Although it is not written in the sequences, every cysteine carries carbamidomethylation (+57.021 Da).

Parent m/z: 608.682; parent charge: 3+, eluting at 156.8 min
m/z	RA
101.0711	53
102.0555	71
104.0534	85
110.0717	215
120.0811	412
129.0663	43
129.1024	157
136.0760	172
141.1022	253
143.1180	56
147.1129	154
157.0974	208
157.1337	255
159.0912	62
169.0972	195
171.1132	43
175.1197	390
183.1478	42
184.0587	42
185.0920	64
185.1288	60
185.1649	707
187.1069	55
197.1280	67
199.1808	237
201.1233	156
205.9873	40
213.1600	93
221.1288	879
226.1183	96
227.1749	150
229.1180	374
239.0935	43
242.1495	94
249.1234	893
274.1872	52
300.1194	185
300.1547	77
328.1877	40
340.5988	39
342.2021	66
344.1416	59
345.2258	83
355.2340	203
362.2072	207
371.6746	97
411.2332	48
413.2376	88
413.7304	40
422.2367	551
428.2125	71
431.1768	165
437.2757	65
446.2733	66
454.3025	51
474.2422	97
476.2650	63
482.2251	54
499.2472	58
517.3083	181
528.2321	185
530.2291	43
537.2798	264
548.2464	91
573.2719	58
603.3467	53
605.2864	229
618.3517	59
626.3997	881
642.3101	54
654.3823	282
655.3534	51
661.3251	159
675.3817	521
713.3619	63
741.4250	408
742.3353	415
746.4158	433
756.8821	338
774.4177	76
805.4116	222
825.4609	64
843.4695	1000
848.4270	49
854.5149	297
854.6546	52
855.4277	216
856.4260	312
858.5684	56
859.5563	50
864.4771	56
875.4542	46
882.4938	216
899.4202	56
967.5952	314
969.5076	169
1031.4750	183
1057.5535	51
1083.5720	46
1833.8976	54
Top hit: QLLVEAIDVPAGTATLGR 90%
Modifications: none | Chemical formula: C80H138N22O26 | Monoisotopic mass: 1823.0153 Da | Backbone bonds with an ion: 14 of 17 | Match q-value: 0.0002 | Protein: Integrin beta-4 (ITGB4, P16144) | Residues: 959-976 | Organism: Homo sapiens | Order not shown by the fragments: Q1-L2, E5-A6, L16-G17
Peaks accounted for: 101.0711 -> a1; 102.0555 -> immonium E; 175.1197 -> y1; 226.1183 -> internal PAG; 242.1495 -> b2; 300.1547 -> internal VEA; 328.1877 -> internal IDV; 342.2021 -> internal LVE; 345.2258 -> y3; 355.2340 -> b3; 413.2376 -> y9-H2O 2+; 413.7304 -> y9-NH3 2+; 422.2367 -> y9 2+; 437.2757 -> b4-NH3; 446.2733 -> y4; 454.3025 -> b4; 517.3083 -> y5; 618.3517 -> y6; 654.3823 -> b6; 675.3817 -> y7; 746.4158 -> y8; 825.4609 -> y9-H2O; 843.4695 -> y9; 864.4771 -> b8-H2O; 882.4938 -> b8; 1057.5535 -> y11

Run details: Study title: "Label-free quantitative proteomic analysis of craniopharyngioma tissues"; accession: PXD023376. The sample was obtained from Homo sapiens. The sample: material: tumor tissue; clinical group: adamantinomatous craniopharyngioma. The peptides result from digestion with trypsin. The measurements used Q Exactive Plus as the mass spectrometer and HCD for fragmentation.